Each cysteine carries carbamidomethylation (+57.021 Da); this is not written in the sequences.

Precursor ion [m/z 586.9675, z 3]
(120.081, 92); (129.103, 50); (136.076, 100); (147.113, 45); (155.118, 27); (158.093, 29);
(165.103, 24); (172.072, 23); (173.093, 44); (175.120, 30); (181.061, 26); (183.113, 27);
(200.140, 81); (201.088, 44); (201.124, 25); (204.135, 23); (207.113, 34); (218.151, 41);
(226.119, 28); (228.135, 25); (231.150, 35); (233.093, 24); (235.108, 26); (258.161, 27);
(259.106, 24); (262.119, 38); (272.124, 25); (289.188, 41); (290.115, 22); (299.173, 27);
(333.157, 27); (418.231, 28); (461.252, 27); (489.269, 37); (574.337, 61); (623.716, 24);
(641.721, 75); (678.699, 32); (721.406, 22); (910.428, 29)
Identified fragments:
147.113: y1 +K
218.151: y2 +A
289.188: y3 +A
418.231: y4 +E
489.269: y5 +A
910.428: y9
461.252: b4
574.337: b5 +L
721.406: b6 +F
129.103: y1-H2O
200.140: y2-H2O
201.124: y2-NH3
258.161: b2-H2O
259.106: internal SGN
272.124: internal AEA
299.173: internal NAL
333.157: internal FNA
120.081: F immonium
136.076: Y immonium
ID: KFNALFQSGNYAEAAK
Posterior probability: 99%
Modified residues: none; Elemental formula: C80H119N21O24; Theoretical neutral mass: 1757.8737 Da; Backbone bonds with an ion: 9 of 15; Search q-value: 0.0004; Organism: Mytilus galloprovincialis; Residues whose order the peaks leave open: K1-A4, S8-Y11

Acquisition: Organism: Mytilus galloprovincialis. Marine mussels were exposed for 3 days to benzo[a]pyrene, fullerene (nC60) or mixtures of benzo[a]pyrene with 1 mg/L nC60, against a DMSO vehicle control, to study the interaction of the two contaminants. Label-free shotgun proteomics of digestive gland tissue (3 pooled mussels per replicate) was used alongside DNA damage biomarkers and chemical uptake measurements. Recorded for this sample: material: digestive gland. The digest was prepared with trypsin. The spectra were recorded on LTQ Orbitrap Velos.